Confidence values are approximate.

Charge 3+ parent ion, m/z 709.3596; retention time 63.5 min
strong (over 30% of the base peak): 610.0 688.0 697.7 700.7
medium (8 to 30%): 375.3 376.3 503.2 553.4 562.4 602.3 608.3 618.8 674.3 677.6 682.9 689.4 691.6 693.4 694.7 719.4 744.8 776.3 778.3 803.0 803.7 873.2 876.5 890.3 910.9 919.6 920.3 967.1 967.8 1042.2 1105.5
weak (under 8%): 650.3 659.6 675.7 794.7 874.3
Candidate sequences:
- [+229.1629]-TSTMQDETLNSSVQSIR	high, 99%
Theoretical neutral mass: 2125.0524 Da | Precursor mass error: +2.1 ppm | Source protein: ETS-related transcription factor Elf-1 (ELF1, P32519) | Position in protein: 403-419 | Species: Homo sapiens
What each peak is: {"y3": 375.3, "y4": 503.2, "b8^2+": 562.4, "y5": 602.3, "b9-H2O^2+": 610.0, "b9^2+": 618.8, "b4": 650.3, "b10^2+": 675.7, "y6": 689.4, "b11^2+": 719.4, "y7": 776.3, "b5": 778.3, "b14^2+": 876.5, "y8": 890.3, "b15-H2O^2+": 910.9, "b15^2+": 920.3}

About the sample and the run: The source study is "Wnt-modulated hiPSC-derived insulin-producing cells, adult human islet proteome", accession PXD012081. Origin (species): Homo sapiens. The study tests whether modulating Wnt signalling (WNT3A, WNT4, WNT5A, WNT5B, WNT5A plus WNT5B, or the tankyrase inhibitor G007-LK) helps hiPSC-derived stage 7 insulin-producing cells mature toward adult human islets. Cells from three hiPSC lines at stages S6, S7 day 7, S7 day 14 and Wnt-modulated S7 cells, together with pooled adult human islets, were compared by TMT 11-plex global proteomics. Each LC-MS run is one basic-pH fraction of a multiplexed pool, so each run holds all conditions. Experimental condition: run type: fraction series; material: hiPSC-derived pancreatic endocrine cells and adult pancreatic islets (mixed in TMT pool); extract: basic pH reversed-phase peptide fraction. Digestion: trypsin. The spectra come from Orbitrap Fusion, and fragmentation was by CID. Fragment m/z values are accurate only to about 0.5.